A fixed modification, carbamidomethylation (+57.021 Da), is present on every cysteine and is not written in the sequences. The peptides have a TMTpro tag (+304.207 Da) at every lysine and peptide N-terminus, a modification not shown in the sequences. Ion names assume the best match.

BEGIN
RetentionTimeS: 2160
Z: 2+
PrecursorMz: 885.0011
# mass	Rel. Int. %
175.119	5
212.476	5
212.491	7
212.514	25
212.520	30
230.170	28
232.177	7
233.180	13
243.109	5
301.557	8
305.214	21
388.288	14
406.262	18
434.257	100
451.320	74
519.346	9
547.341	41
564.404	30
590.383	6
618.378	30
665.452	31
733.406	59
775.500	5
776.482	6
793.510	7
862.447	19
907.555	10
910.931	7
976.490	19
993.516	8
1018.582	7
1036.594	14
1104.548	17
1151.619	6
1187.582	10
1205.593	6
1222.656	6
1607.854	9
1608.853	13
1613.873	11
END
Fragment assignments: y1 +K (451.320) | y2 +L (564.404) | y3 +T (665.452) | y4 +Q (793.510) | y5 +N (907.555) | y6 +E (1036.594) | y7 +D (1151.619) | y8 +A (1222.656) | b1 +E (434.257) | b2 +L (547.341) | b3 +A (618.378) | b4 +D (733.406) | b5 +E (862.447) | b6 +N (976.490) | b7 +Q (1104.548) | b8 +T (1205.593) | y4-18 (775.500) | y4-17 (776.482) | y6-18 (1018.582) | b8-18 (1187.582) | a1 (406.262) | a2 (519.346) | a3 (590.383) | int(NQ) (243.109) | whole tag (305.214)
Proposed sequence: ELADENQTLK (prob. 0.99)
PTMs: only the fixed ones
Theoretical neutral mass: 1767.9864 Da
Mass error: +0.7 ppm
Explained intensity: 75%
Bonds covered: 9 of 9
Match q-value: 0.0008
Source protein: NSFL1 cofactor p47 (Nsfl1c, O35987)
Protein positions: 347-356
Precursor neutral mass: 1767.988 Da

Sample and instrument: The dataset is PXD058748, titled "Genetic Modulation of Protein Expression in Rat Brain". The sample comes from Rattus norvegicus. Recorded for this sample: material: whole brain. The proteins had been digested by trypsin. MS2 spectra: HCD, acquired on Orbitrap Fusion.